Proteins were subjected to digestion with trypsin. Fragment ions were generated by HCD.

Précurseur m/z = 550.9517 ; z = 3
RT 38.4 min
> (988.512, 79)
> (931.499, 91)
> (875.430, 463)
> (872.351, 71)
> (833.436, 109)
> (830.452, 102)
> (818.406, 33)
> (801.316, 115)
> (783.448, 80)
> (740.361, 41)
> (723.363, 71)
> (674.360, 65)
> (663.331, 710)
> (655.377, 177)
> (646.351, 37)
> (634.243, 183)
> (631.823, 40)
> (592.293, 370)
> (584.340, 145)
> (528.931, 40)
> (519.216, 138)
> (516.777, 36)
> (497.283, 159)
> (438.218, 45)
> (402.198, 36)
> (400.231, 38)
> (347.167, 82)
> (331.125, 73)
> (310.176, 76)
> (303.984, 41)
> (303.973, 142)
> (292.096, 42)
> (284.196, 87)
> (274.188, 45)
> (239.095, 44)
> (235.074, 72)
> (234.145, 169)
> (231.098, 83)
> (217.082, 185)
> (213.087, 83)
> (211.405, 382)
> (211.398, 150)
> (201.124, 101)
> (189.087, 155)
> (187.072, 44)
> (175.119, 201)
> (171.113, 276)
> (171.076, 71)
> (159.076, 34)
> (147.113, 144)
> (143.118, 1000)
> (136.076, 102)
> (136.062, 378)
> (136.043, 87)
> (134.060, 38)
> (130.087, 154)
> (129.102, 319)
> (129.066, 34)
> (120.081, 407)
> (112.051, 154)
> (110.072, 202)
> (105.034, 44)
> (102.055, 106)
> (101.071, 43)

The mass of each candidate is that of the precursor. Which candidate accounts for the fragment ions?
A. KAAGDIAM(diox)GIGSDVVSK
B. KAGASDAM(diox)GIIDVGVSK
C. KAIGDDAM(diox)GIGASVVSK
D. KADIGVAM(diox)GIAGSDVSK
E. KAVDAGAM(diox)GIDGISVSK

D, that is, KADIGVAM(diox)GIAGSDVSK.

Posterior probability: 90%
Fragment assignments: 129.102 y1-H2O | 130.087 y1-NH3 | 147.113 y1 | 234.145 y2 | 292.096 int(AM(diox)G) | 331.125 int(AGSD) | 438.218 b9^2+ | 584.340 b6 | 592.293 y6 | 655.377 b7 | 663.331 y7 | 818.406 b8 | 833.436 y9 | 875.430 b9 | 988.512 b10